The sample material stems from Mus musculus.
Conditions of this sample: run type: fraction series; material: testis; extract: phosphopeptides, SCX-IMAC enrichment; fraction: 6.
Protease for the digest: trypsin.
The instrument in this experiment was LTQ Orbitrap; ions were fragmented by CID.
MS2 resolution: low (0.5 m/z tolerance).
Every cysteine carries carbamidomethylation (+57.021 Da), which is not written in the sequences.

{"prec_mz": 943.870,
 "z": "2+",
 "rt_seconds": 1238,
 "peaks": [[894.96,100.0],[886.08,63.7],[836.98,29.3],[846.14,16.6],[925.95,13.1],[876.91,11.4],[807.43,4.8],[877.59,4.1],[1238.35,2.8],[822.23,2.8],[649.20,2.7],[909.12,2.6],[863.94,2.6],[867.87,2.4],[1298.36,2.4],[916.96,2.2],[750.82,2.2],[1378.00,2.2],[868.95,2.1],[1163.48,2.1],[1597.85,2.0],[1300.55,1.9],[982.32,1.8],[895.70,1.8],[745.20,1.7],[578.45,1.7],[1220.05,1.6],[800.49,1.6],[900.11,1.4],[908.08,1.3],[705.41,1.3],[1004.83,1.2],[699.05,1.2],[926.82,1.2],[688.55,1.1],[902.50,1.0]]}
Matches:
1) SRTGSES(ph)S(ph)QTGASATSGR (doubtful, 25%)
2) SRTGS(ph)ESS(ph)QTGASATSGR (doubtful, 15%)
3) SRTGS(ph)ES(ph)SQTGASATSGR (doubtful, 10%)
4) SRT(ph)GSESS(ph)QTGASATSGR (doubtful, 5%)
The site of the modification is ambiguous.
Annotation, taking the likeliest candidate:
649.20 → y7
807.43 → y9 +TG
822.23 → y16 2+
1238.35 → b11
1300.55 → y13-H3PO4
982.32 → b9-H3PO4
1163.48 → b10-H2O
1298.36 → b13-H3PO4
894.96 → precursor-H3PO4 2+